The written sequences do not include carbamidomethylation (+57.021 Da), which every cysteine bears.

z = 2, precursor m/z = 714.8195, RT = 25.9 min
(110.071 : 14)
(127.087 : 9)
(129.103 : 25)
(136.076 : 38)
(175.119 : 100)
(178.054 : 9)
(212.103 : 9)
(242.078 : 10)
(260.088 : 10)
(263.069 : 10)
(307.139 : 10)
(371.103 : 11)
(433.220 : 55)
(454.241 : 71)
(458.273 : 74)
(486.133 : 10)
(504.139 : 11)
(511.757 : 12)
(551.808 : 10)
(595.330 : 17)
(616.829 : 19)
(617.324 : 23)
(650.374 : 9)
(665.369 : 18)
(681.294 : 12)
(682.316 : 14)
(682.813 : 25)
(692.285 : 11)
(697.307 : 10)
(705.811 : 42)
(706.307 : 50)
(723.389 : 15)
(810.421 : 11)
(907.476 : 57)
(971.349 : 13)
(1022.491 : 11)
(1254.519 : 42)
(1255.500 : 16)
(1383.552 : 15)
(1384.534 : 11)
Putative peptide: [Formyl]-SGSM[Oxidation]DPSGAHPSVR
How sure: 0.40
Also possible: SGS[Formyl]M[Oxidation]DPSGAHPSVR, 0.30; S[Formyl]GSM[Oxidation]DPSGAHPSVR, 0.20
The doubt is over which residue is modified.
Protein: KH domain-containing, RNA-binding, signal transduction-associated protein 1 (KHDRBS1, Q07666)
Location: 18-31
Taxon: Homo sapiens
Observed mass: 1427.624 Da
Annotated peaks (top candidate): 110.07 [imm H], 175.12 [y1], 242.08 [b3-H2O], 260.09 [b3], 263.07 [internal M[Oxidation]D], 454.24 [y9++], 458.27 [y4], 504.14 [b5-H2O], 511.76 [y10++], 595.33 [y5], 682.81 [precursor-CH4SO++], 705.81 [precursor-H2O++], 706.31 [precursor-NH3++], 723.39 [y7], 810.42 [y8], 907.48 [y9], 971.35 [b10], 1022.49 [y10], 1254.52 [b13]

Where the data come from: Source organism: Homo sapiens. Sample conditions: strain: SK-MEL-103; material: cells; treatment: bait: empty vector (FLAG-S); extract: tandem affinity purification (anti-FLAG then S-protein). The proteins had been digested by trypsin. Instrument: Q Exactive (fragmentation by HCD).